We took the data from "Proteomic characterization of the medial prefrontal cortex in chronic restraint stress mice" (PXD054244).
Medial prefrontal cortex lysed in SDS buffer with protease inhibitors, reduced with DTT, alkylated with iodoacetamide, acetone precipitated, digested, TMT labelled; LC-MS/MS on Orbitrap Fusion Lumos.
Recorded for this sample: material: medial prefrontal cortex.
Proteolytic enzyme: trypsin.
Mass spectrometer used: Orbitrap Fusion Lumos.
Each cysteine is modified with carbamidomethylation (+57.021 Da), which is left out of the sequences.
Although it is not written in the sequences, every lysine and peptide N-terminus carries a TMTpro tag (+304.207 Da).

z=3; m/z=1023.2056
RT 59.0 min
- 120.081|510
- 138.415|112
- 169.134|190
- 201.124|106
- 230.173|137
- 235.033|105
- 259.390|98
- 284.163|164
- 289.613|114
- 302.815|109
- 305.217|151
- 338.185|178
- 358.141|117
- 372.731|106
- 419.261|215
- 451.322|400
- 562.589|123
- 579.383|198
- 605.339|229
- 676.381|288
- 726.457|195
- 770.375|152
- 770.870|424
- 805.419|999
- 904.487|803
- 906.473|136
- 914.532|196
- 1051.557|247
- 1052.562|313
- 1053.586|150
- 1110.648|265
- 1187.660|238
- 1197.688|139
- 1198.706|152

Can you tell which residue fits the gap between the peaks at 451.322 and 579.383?
The step is 128.061; glutamine (Q) has residue mass 128.059 and matches it.

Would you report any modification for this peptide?
No, there is none to report.

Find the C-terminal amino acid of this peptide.
Lysine, K.

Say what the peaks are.
  451.322 y1+
  579.383 y2+
  726.457 y3+
  914.532 y5+
  1110.648 y7+
  1197.688 y8+
  419.261 b1+
  605.339 b2+
  676.381 b3+
  805.419 b4+
  904.487 b5+
  1051.557 b6+
  201.124 internal-IS
  284.163 internal-SPV
  120.081 imm F
  305.217 whole tag
  1052.562 b6+ isotope

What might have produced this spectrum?
NWAEVFGEGNMFAISPVSTFQK
Confidence: very strong

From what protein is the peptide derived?
Ubiquitin carboxyl-terminal hydrolase 24 (Usp24, B1AY13), residues 251 to 272.

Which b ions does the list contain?
b1, b2, b3, b4, b5 and b6.

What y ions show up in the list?
y1, y2, y3, y5, y7 and y8.